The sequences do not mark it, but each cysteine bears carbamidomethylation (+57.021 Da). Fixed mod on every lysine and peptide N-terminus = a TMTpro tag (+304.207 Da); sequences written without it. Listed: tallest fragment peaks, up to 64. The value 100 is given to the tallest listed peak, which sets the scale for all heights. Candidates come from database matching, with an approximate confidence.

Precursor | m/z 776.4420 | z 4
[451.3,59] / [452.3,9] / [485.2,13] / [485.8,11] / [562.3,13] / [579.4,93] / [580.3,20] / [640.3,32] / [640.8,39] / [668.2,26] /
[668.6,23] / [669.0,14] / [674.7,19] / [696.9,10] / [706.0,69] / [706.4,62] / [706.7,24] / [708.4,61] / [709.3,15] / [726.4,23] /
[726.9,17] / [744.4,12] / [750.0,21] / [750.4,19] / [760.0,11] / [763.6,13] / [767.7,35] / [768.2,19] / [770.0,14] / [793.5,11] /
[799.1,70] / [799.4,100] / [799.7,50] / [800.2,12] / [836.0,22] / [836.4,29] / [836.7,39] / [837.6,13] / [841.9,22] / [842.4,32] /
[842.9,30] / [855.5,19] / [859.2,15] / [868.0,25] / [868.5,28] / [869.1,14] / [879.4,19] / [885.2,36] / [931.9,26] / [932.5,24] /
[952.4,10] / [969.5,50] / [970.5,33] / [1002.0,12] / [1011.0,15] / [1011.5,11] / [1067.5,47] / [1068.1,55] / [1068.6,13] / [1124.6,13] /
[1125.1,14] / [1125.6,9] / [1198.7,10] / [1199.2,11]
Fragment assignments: 451.3 y(1) +K, 579.4 y(2) +Q, 708.4 y(3) +E, 855.5 y(4) +F, 969.5 y(5) +N, 640.3 b(6)++, 669.0 b(7)++ +G, 770.0 b(9)++ +DS, 868.0 b(11)++ +PV, 931.9 b(12)++ +Q, 1011.0 b(14)++ +GT, 1068.1 b(15)++ +I, 1124.6 b(16)++ +N, 562.3 y(2)-NH3, 452.3 y(1) M+1, 580.3 y(2) M+1, 709.3 y(3) M+1, 970.5 y(5) M+1
Possible sequences:
1. AVCVLKGDSPVQGTINFEQK (prob. 0.99)
Chemical formula: C119[13C]21H231N29[15N]6O40S | Calculated monoisotopic mass: 3101.7365 Da | Error: +0.8 ppm | Explained intensity: 33% | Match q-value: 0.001 | Residues the ladder does not order: A1-K6, D8-S9, P10-V11, G13-T14

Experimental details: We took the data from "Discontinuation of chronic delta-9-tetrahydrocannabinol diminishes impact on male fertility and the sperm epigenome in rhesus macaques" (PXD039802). Species sampled: Macaca mulatta. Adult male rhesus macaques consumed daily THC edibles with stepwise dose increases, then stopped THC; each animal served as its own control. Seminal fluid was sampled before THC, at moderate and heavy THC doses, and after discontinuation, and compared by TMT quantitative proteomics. Experimental condition: run type: fraction series; material: seminal fluid; mixed conditions: pre-THC, moderate THC, heavy THC and post-discontinuation samples plus pooled reference. Proteolysis was carried out with trypsin. For these measurements the instrument was Orbitrap Fusion. Expect fragment mass errors of up to 0.5 m/z.